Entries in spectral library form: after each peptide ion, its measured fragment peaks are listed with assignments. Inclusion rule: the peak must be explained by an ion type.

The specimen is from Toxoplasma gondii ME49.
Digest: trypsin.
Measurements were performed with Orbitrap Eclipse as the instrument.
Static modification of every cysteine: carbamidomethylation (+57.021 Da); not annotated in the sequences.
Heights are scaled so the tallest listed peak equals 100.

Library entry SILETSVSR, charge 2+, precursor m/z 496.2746
84.044 11 immonium E-H2O
86.096 66 immonium L/I
102.055 14 immonium E
112.087 6 immonium R-NH3
158.092 4 y1-NH3
173.129 100 a2
175.119 27 y1
187.108 58 SV internal
201.124 33 b2
215.139 14 LE-CO internal
243.134 11 LE internal
245.126 7 y2-NH3
262.153 6 y2
314.210 5 b3
387.212 5 y7-H2O(2+)
448.254 9 y4
549.303 54 y5
660.332 7 y6-H2O
678.347 46 y6
773.422 7 y7-H2O
791.431 97 y7
Match probability: 0.99

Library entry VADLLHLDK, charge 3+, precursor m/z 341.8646
84.080 28 immonium K-NH3
86.096 100 immonium L/I
88.039 5 immonium D
110.071 73 immonium H
129.102 18 y1-H2O
130.086 18 y1-NH3
143.117 12 a2
147.113 25 y1
171.113 5 b2
256.645 5 y4(2+)
262.140 15 y2
300.155 6 ADL internal
364.234 24 LLH internal
366.177 10 HLD internal
375.224 19 y3
479.261 14 DLLH internal
494.270 4 y4-H2O
512.283 24 y4
625.364 13 y5
738.451 5 y6
853.474 6 y7
Match probability: 0.99